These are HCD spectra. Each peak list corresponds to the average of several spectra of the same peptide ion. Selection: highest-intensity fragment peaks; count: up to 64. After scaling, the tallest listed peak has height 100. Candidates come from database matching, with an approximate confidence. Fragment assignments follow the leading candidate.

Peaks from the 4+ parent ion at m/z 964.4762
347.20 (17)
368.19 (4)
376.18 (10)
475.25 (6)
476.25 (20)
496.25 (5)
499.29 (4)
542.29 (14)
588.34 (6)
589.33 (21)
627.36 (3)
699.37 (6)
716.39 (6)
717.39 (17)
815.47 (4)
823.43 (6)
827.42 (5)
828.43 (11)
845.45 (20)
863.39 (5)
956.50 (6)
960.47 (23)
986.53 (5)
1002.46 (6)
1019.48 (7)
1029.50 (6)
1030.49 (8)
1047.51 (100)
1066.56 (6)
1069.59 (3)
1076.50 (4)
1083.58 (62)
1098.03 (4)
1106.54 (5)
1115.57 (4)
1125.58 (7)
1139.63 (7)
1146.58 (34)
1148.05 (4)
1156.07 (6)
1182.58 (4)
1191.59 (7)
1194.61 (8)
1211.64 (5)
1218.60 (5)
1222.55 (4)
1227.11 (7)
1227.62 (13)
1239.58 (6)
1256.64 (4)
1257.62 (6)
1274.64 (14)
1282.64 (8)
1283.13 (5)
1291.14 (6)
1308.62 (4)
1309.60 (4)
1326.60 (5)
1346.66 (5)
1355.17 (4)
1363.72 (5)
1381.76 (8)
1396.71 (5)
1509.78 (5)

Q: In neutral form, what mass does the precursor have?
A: 3853.876 Da. Working: subtract the proton mass 1.00728 from the m/z, then multiply by 4.

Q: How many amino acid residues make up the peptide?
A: Number of residues: 34.

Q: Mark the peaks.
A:
m/z 347.20: y3
m/z 476.25: y4
m/z 589.33: y5
m/z 717.39: y6
m/z 845.45: y7
m/z 960.47: y8
m/z 1047.51: y9
m/z 1146.58: y10
m/z 1274.64: y11
m/z 1115.57: y20 2+
m/z 863.39: b7
m/z 1019.48: b9
m/z 1076.50: b10
m/z 1239.58: b11
m/z 1326.60: b12
m/z 1106.54: b19 2+
m/z 1156.07: b20 2+
m/z 1191.59: b21 2+
m/z 1227.11: b22 2+
m/z 1291.14: b23 2+
m/z 1355.17: b24 2+
m/z 699.37: y6-H2O
m/z 828.43: y7-NH3
m/z 1029.50: y9-H2O
m/z 1030.49: y9-NH3
m/z 1257.62: y11-NH3
m/z 368.19: b3-H2O
m/z 496.25: b4-H2O
m/z 1002.46: b9-NH3
m/z 1222.55: b11-NH3
m/z 1098.03: b19-NH3 2+
m/z 1182.58: b21-H2O 2+
m/z 1218.60: b22-NH3 2+
m/z 1346.66: b24-NH3 2+
m/z 1227.62: b22 2+ M+1

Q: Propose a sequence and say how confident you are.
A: {"QKEQFSDGVGYSWIDTLKEVAAQQVSDQQLETAR": "99%"}

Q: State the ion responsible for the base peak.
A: That's y9 at m/z 1047.51, in other words the last 9 residues (SDQQLETAR), charge 1+.

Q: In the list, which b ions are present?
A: b7, b9, b10, b11, b12, b19, b20, b21, b22, b23 and b24.

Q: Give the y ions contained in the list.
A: y3, y4, y5, y6, y7, y8, y9, y10, y11 and y20.

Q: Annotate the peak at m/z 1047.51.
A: The ion observed at m/z 1047.51 is y9. It represents the last 9 residues (SDQQLETAR), charge 1+.